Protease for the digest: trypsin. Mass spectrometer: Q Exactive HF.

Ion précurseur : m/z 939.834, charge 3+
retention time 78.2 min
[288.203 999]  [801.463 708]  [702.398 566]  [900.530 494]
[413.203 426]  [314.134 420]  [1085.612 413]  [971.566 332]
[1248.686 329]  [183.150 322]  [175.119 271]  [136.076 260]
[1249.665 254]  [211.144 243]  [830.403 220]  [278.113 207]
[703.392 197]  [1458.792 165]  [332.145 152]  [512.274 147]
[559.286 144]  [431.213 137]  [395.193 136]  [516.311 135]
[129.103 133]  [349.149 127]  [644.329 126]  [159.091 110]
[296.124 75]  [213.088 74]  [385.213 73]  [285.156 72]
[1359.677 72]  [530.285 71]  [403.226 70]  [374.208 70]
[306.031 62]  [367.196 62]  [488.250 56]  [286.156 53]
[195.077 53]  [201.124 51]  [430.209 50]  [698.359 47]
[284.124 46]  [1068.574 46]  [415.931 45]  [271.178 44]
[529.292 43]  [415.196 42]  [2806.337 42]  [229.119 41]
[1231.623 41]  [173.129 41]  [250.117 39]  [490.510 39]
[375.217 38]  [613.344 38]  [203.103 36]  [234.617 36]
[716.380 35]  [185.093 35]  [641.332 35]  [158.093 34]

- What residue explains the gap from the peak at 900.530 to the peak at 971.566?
  Taking the difference yields 71.036, in agreement with alanine (A), residue mass 71.037.

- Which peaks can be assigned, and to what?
  136.076 (Y immonium), 158.093 (y1-NH3), 159.091 (W immonium), 173.129 (int(TV-CO)), 175.119 (y1), 183.150 (int(PL-CO)), 201.124 (int(TV)), 203.103 (a2), 211.144 (int(PL)), 213.088 (b2-H2O), 229.119 (int(LD)), 250.117 (int(YN-CO)), 271.178 (y2-NH3), 278.113 (int(YN)), 284.124 (int(GEP)), 285.156 (int(NAV)), 286.156 (int(VW)), 288.203 (y2), 314.134 (b3-H2O), 332.145 (b3), 349.149 (int(YNA)), 374.208 (int(PLY)), 403.226 (y3), 413.203 (b4-H2O), 415.196 (int(WLD)), 430.209 (int(WDK)), 431.213 (b4), 488.250 (int(PLYN)), 512.274 (b5-H2O), 516.311 (y4), 530.285 (b5), 559.286 (int(PLYNA)), 698.359 (b6-H2O), 702.398 (y5), 801.463 (y6), 900.530 (y7), 971.566 (y8), 1068.574 (y9-NH3), 1085.612 (y9), 1248.686 (y10), 1359.677 (b12)

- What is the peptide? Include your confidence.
  ETTVVWDKITGEPLYNAVVWLDLR
Reliability: 99%

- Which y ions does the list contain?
  y1, y2, y3, y4, y5, y6, y7, y8, y9 and y10.

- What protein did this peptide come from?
  Glycerol kinase 3 (GK3, Q14409), residues 95 to 118 (other genes whose proteins hold it: 1).

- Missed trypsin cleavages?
  1 (after K8).